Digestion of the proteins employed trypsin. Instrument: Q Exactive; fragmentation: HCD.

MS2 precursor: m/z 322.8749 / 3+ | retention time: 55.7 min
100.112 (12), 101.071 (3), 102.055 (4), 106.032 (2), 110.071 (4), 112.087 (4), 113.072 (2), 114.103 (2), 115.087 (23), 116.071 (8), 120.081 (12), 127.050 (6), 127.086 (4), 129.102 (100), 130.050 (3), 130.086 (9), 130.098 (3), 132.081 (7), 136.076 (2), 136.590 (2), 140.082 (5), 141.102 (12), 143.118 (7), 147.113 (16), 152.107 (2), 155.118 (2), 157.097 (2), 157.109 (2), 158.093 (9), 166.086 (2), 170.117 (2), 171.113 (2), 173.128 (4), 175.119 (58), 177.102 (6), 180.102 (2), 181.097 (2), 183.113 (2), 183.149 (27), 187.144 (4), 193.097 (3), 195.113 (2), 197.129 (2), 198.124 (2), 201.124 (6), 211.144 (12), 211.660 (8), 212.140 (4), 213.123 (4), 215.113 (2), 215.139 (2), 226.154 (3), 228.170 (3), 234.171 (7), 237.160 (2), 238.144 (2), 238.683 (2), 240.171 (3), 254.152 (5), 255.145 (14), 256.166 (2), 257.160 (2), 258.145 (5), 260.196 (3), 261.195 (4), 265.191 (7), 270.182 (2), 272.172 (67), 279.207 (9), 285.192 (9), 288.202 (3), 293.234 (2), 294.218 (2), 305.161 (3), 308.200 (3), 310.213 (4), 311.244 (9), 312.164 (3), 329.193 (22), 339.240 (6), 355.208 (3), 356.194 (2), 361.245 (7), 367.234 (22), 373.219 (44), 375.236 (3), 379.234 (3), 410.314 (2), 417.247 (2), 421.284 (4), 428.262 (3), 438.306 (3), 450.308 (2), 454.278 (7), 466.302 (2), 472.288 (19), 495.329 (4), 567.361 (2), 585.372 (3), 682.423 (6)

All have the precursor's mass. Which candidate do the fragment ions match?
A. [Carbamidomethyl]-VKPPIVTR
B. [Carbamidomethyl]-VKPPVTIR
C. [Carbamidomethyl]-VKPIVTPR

C, [Carbamidomethyl]-VKPIVTPR.

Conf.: very likely, 90%
Interpreted peaks:
112.09 imm(R-NH3)
129.10 a(1)
136.59 y(2)++
157.10 b(1)
157.11 y(1)-H2O
158.09 y(1)-NH3
173.13 internal-VT-CO
175.12 y(1)
183.11 b(3)-NH3++
183.15 internal-PI-CO
201.12 internal-VT
211.14 internal-PI
226.15 internal-KP
255.15 y(2)-NH3
272.17 y(2)
285.19 b(2)
310.21 internal-PIV
339.24 internal-KPI
355.21 y(3)-H2O
356.19 y(3)-NH3
373.22 y(3)
438.31 internal-KPIV
454.28 y(4)-H2O
472.29 y(4)
495.33 b(4)
567.36 y(5)-H2O
585.37 y(5)
682.42 y(6)